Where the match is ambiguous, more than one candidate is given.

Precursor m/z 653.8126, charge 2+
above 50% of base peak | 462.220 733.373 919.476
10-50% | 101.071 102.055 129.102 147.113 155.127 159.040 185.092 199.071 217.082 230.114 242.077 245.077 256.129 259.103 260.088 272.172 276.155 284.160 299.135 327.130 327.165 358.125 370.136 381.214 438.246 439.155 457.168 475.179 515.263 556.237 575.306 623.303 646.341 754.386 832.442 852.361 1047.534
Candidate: [Carbamyl]-DTQSVSAIGEEK (prob. 0.99)
Precursor mass error: +4.4 ppm
Share of listed intensity explained: 65%
Stretches of unproven order: G9-E10
Fragment assignments:
mz,ion
101.071,Imm-Q
102.055,Imm-E
129.102,y1-H2O
147.113,y1
159.040,b1
230.114,internal TQ
242.077,b2-H2O
260.088,b2
276.155,y2
370.136,b3-H2O
457.168,b4-H2O
462.220,y4
475.179,b4
515.263,y10-H2O(2+)
556.237,b5-H2O
575.306,y5
646.341,y6
733.373,y7
832.442,y8
919.476,y9
1047.534,y10

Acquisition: Sample organism: Homo sapiens. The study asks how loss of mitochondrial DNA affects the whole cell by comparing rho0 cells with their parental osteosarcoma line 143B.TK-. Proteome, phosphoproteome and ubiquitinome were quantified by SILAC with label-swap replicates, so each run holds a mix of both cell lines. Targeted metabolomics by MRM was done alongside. Sample details: material: cells; strain: 143B.TK- and its rho0 derivative (mixed); method: SILAC labelling, Q Exactive; silac mix: rho0 cells versus parental 143B.TK- cells. Enzyme: trypsin. Method used for fragmentation: HCD.